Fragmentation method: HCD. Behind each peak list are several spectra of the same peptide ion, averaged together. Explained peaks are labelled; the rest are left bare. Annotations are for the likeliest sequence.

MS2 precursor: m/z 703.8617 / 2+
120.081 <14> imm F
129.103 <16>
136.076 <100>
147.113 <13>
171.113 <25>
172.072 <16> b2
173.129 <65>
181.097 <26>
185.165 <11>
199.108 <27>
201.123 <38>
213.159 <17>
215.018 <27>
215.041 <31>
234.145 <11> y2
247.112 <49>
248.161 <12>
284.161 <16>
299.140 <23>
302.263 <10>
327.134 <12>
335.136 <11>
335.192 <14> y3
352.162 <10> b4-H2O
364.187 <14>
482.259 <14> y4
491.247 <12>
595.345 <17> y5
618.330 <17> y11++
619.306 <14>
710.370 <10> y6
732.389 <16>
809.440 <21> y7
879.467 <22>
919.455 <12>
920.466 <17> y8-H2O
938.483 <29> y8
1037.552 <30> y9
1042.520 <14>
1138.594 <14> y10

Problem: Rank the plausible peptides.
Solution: GNPTVEVDLFTAK(+15.99) (99%)

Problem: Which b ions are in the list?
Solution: b2.

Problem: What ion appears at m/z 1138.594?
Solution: For m/z 1138.594, the assignment is y10: the last 10 residues (TVEVDLFTAK), charge 1+.

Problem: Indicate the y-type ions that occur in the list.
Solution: y2, y3, y4, y5, y6, y7, y8, y9, y10 and y11.